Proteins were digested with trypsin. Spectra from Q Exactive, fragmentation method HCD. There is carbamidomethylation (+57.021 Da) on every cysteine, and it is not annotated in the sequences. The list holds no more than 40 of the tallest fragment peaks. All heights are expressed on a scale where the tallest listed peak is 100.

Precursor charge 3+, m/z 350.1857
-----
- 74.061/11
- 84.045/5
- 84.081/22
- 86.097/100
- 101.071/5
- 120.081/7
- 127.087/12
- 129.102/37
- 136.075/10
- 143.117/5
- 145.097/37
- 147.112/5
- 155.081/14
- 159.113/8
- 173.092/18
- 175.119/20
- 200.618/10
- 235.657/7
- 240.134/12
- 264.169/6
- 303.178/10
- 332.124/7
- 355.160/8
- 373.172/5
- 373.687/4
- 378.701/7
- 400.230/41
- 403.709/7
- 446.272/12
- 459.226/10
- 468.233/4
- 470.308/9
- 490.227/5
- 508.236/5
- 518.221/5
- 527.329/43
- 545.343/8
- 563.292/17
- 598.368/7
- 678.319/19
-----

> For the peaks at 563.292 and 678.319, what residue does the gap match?
The gap is 115.027, which matches aspartate (D), residue mass 115.027.

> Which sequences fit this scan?
IEKDYPQR - 0.99

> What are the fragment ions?
84.045: E-H2O immonium
84.081: K-NH3 immonium
86.097: L/I immonium
101.071: Q immonium
136.075: Y immonium
175.119: y1+
200.618: y3++
303.178: y2+
355.160: int. EKD-H2O
373.172: int. EKD
373.687: b6++
400.230: y3+
403.709: y6++
459.226: y7-H2O++
468.233: y7++
563.292: y4+
678.319: y5+

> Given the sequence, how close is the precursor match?
m/z calculated: 350.1856. Resulting error: +0.3 ppm.